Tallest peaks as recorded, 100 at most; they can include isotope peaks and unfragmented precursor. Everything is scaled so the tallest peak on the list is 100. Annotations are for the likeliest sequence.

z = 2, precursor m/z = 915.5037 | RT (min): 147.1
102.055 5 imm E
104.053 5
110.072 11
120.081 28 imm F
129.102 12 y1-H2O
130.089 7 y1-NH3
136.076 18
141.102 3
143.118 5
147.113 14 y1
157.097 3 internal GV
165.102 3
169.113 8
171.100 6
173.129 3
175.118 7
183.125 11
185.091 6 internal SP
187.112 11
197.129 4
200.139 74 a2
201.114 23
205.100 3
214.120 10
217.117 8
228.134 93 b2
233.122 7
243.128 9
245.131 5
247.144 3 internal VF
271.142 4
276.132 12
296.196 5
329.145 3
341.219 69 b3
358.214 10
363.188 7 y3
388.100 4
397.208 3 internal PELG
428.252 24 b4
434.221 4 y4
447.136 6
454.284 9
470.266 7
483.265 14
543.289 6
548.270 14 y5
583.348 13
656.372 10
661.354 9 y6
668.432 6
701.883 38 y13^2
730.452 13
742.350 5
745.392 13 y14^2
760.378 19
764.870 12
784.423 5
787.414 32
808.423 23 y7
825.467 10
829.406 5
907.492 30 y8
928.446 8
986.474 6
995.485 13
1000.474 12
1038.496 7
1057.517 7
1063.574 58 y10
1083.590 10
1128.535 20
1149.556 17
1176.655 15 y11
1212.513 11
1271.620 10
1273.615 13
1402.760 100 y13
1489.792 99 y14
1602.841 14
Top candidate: NLISPELGVVFLNASEK - confident, 99%
Mods: none | Formula: C83H136N20O26 | Monoisotopic mass: 1828.9935 Da | Cleavages seen: 12 of 16 | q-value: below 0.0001 | Protein: Microtubule associated protein 1S (MAP1S, A0A8V1AF10) | Residues: 332-348 | Species: Gallus gallus | Order taken from the database: N1-L2, P5-E6, G8-V9, S15-E16

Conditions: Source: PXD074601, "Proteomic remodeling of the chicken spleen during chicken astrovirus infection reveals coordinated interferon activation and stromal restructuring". The sample analysed here came from Gallus gallus. The sample: strain: specific-pathogen-free White Leghorn; material: spleen; time: 4 days post-infection. The protease used was trypsin. Mass spectrometer used: Q Exactive.